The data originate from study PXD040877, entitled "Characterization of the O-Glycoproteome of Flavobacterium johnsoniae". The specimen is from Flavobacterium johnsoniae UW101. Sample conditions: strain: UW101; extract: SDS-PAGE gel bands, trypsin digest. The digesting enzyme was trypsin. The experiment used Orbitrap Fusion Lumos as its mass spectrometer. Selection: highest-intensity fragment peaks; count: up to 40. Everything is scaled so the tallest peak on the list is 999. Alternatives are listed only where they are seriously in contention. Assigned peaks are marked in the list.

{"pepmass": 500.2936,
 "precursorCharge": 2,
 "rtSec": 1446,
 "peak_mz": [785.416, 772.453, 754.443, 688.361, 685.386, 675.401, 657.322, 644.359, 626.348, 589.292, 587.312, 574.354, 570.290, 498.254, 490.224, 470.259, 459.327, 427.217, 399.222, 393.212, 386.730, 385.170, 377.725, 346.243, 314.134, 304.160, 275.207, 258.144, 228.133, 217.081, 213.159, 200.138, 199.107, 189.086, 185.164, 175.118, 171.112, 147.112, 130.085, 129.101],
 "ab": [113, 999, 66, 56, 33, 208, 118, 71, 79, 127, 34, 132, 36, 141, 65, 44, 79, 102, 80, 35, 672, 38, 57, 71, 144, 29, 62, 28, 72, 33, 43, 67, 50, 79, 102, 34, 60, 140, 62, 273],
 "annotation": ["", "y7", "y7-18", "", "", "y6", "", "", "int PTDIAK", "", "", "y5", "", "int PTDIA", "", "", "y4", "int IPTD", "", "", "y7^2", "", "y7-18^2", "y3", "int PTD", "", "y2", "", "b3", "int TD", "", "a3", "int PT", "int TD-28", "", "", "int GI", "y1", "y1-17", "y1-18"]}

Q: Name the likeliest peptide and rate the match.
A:
  GGIPTDIAKK (confidence 99%)

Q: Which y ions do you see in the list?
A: y1, y2, y3, y4, y5, y6 and y7.

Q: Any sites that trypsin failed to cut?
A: 1; cleavage was missed after K9.

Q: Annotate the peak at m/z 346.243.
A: For m/z 346.243, the assignment is y3: the last 3 residues (AKK), charge 1+.